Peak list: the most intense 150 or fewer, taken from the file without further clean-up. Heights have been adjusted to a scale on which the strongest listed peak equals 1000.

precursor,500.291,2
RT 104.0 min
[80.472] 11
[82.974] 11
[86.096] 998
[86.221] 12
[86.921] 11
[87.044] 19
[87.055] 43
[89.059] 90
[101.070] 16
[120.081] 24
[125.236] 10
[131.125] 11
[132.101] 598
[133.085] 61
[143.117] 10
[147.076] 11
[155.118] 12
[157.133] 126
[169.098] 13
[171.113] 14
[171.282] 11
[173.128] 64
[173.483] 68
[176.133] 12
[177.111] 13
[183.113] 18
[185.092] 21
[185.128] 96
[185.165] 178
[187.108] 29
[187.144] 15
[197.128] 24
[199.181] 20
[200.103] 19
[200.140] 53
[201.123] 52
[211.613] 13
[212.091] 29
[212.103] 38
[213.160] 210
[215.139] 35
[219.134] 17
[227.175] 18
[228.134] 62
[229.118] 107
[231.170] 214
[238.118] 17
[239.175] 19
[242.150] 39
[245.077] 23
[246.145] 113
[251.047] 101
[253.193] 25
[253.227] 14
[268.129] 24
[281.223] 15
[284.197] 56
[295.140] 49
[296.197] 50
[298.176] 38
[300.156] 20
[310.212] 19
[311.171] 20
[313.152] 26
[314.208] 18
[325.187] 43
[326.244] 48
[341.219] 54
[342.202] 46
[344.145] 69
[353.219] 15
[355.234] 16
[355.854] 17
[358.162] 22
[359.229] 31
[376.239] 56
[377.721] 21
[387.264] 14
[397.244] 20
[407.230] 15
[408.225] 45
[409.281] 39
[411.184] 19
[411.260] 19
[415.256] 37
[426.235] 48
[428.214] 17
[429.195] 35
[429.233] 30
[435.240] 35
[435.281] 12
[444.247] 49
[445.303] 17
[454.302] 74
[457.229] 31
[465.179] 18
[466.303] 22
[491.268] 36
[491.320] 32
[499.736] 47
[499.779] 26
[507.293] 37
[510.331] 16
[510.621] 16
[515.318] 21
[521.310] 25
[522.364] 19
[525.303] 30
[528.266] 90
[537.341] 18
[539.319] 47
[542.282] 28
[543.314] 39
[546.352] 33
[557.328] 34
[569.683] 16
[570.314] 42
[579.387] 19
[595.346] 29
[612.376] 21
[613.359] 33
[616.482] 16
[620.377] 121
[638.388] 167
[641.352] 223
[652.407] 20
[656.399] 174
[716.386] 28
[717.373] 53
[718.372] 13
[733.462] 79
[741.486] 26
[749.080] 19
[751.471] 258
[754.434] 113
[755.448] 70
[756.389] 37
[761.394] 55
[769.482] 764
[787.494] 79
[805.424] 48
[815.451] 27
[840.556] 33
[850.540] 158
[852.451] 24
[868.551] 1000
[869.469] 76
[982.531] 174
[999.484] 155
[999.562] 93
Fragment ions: imm L/I = 86.096, y1 = 132.101, b6 = 641.352, a2 = 157.133, b7 = 754.434, y2 = 246.145, y2-NH3 = 229.118, b2 = 185.128, b5 = 528.266, y4-H2O = 454.302, internal VED = 344.145, y2-H2O = 228.134, b3 = 284.197, y3-H2O = 341.219, y3-NH3 = 342.202, imm N = 87.055, y5-NH3 = 570.314, a6 = 613.359, internal LVED = 457.229, y3 = 359.229, y6 = 716.386, y7 = 815.451, internal EDI = 358.162
Hits:
1. ALVEDIINL (confidence 99%)
Calculated monoisotopic mass: 998.5648 Da; Backbone bonds with an ion: 6 of 8; Measured neutral mass: 998.567 Da; Order not fixed by the main ion series: A1-L2, E4-D5

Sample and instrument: The sample derives from Homo sapiens. HLA-I complexes from SK-N-MC/HLA-A*02:01 cells were immunoprecipitated (bb7.2 then w6/32) and acid-eluted. Peptides were fractionated on monolithic C18 RP-HPLC into pools, then analysed label-free on an Orbitrap Fusion. Recorded for this sample: run type: fraction series; strain: SK-N-MC expressing HLA-A*02:01; material: cells; health: Ewing sarcoma; treatment: untreated; extract: HLA class I peptides (bb7.2 immunoprecipitation); fraction: 8. The experiment did not involve protease digestion of the sample. These spectra were measured on Orbitrap Fusion.